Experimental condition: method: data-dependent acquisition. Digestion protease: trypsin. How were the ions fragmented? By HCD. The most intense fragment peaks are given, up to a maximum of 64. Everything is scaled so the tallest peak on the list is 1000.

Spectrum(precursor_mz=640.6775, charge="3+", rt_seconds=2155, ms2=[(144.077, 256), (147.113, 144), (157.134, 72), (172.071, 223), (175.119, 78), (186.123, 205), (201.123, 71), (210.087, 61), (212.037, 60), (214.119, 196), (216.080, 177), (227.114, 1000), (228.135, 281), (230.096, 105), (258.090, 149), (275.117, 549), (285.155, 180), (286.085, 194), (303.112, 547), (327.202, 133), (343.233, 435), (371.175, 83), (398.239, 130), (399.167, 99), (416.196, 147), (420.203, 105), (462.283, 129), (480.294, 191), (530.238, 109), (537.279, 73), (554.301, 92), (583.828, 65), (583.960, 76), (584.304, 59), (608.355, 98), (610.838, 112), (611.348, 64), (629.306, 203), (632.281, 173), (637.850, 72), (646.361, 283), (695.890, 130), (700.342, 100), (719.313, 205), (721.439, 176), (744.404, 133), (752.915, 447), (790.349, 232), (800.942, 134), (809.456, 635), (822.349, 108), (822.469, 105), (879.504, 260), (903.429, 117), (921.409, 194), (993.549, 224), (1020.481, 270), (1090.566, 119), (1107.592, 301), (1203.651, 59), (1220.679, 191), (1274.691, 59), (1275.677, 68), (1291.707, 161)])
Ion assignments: y1 +K at 147.113, y3 +PV at 343.233, y4 +H at 480.294, y5 +Q at 608.355, y6 +L at 721.439, y7 +T at 822.469, y8 +G at 879.504, y9 +N at 993.549, y10 +N at 1107.592, y10²⁺ at 554.301, y11 +L at 1220.679, y11²⁺ at 610.838, y12 +A at 1291.707, y12²⁺ at 646.361, y13²⁺ +V at 695.890, y14²⁺ +N at 752.915, y15²⁺ +I at 809.456, b1 +[+57.0215]-N at 172.071, b2 +M at 303.112, b3 +I at 416.196, b4 +N at 530.238, b5 +V at 629.306, b6 +A at 700.342, y4-H2O at 462.283, y10-NH3 at 1090.566, y11-NH3 at 1203.651, y12-NH3 at 1274.691, y12-NH3²⁺ at 637.850, y14-NH3²⁺ at 744.404, y15-NH3²⁺ at 800.942, b2-NH3 at 286.085, b3-NH3 at 399.167, a1 at 144.077, a2 at 275.117, internal NV-CO at 186.123, internal NV at 214.119, internal IN at 228.135, internal NVA at 285.155, internal INV at 327.202, internal INVA at 398.239
Proposed peptide: [+57.0215]-NMINVALNNGTLQHPVK, moderate, 80% or NM[+57.0215]INVALNNGTLQHPVK, very weak, 10%
Neutral mass: 1919.011 Da